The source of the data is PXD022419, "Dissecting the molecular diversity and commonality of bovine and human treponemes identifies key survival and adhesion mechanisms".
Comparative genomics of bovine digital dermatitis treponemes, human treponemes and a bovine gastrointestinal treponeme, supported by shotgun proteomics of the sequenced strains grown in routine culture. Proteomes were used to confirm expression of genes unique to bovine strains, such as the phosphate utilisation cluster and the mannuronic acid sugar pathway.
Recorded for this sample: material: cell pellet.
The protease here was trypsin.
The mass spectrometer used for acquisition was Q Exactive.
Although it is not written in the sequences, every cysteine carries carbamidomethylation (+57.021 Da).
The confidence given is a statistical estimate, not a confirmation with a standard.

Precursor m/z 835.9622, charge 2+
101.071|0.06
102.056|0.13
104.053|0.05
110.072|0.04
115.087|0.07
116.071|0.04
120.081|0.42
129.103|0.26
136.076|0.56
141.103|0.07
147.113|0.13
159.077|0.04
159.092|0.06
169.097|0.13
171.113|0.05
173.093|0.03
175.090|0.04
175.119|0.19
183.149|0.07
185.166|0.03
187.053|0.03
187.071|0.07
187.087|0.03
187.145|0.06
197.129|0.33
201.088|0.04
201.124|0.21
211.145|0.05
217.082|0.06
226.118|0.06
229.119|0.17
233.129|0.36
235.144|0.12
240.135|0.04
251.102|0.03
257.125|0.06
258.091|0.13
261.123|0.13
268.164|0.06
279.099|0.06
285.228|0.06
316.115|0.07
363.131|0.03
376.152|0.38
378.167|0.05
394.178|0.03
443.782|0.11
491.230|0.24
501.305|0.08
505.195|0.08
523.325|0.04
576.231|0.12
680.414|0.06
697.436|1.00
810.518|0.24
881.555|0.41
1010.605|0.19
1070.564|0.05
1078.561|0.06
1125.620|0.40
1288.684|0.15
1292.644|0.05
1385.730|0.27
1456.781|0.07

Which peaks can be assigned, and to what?
175.119 is y1 +R, 697.436 is y7, 810.518 is y8 +L, 881.555 is y9 +A, 1010.605 is y10 +E, 1125.620 is y11 +D, 1288.684 is y12 +Y, 1385.730 is y13 +P, 1456.781 is y14 +A, 680.414 is y7-NH3, 197.129 is b2-H2O, 268.164 is b3-H2O, 187.145 is a2, 141.103 is int AP-CO, 169.097 is int AP, 171.113 is int GI, 173.093 is int TA, 183.149 is int LP-CO, 201.088 is int EA, 211.145 is int LP, 233.129 is int PY-CO, 240.135 is int PAA, 251.102 is int YD-CO, 261.123 is int PY, 279.099 is int YD, 316.115 is int DEA, 376.152 is int PYD, 505.195 is int PYDE, 523.325 is int PAAGIL, 576.231 is int PYDEA, 102.056 is imm(E), 136.076 is imm(Y)

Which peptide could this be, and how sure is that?
* ITAPYDEALPAAGILR - 0.99

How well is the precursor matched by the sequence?
With a calculated m/z of 835.9592, the error comes to +3.5 ppm.

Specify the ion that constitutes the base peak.
The annotation at m/z 697.436 is y7, which stands for the last 7 residues (PAAGILR), charge 1+.

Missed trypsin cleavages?
Count: 0.

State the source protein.
DUF58 domain-containing protein (HMPREF9195_01148, A0AA87TEW1, Treponema medium), residues 232 to 247.